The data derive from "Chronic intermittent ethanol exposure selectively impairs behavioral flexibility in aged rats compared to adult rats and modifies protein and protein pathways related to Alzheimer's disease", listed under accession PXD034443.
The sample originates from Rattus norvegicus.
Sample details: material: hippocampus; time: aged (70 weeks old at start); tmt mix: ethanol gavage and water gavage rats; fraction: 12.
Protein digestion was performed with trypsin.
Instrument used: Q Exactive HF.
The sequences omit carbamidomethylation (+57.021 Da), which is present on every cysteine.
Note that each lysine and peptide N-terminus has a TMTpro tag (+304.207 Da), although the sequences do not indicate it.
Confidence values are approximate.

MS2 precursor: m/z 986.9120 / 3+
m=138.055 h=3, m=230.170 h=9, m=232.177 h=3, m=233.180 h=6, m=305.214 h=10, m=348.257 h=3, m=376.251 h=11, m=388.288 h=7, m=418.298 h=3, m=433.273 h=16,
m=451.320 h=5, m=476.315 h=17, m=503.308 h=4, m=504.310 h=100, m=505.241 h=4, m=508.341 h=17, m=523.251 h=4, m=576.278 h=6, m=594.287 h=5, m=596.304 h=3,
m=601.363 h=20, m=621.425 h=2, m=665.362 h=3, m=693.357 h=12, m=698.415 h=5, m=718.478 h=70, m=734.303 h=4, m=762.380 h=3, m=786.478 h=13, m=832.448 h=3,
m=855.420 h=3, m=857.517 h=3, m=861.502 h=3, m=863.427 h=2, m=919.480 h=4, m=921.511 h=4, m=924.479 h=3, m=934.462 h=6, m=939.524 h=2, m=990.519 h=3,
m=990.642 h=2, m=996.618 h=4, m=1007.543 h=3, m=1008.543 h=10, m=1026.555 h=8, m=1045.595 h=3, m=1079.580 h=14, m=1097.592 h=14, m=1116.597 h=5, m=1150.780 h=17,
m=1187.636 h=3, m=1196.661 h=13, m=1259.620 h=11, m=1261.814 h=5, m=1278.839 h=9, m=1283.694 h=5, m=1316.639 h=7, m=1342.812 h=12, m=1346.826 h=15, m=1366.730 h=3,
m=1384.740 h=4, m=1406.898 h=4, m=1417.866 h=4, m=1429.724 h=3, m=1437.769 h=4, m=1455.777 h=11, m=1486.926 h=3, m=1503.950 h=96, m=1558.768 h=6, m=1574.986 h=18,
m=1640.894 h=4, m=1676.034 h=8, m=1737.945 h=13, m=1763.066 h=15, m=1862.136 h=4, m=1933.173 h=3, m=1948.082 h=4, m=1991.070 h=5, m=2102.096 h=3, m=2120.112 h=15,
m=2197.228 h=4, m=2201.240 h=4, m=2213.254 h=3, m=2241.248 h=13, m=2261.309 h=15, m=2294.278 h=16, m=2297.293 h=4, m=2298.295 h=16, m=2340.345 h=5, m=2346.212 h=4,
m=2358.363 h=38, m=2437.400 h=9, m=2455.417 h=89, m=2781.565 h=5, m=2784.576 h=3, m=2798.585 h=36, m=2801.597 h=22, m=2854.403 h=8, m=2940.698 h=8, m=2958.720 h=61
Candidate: AGAPPPSGSAVSTAPQQKPIGK - confident, 99%
Molecular formula: C113[13C]21H223N29[15N]6O38
Precursor error: +0.7 ppm
Explained intensity: 70%
Bond coverage: 19 of 21
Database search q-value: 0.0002
Organism: Rattus norvegicus
Stretches of unproven order: P6-G8
Fragment annotation: 504.31 b3 | 1503.95 y8 | 2455.42 y19 | 718.48 y4 | 2958.72 precursor | 2358.36 y18 | 601.36 b4 | 1574.99 y9 | 1150.78 y5 | 476.32 a3 | 508.34 y2 | 433.27 b2 | 1763.07 y11 | 2261.31 y17 | 1097.59 b10 | 1079.58 b10-H2O | 1196.66 b11 | 2241.25 b18 | 786.48 int PQQK | 1455.78 b14 | 376.25 b1 | 1008.54 b9-H2O | 305.21 intact tag | 2437.40 y19-H2O | 1278.84 y6 | 1676.03 y10 | 1026.56 b9 | 1283.69 b12 | 698.42 b5 | 451.32 y1 | 1261.81 y6-NH3 | 2340.35 y18-H2O | 996.62 int PQQKPI | 1384.74 b13 | 1862.14 y12 | 921.51 b8-H2O | 1437.77 b14-H2O | 1406.90 y7 | 523.25 int PPPSGS | 348.26 a1 | 2213.25 a18 | 1486.93 y8-NH3 | 1366.73 b13-H2O | 1933.17 y13 | 939.52 b8 | 621.43 y3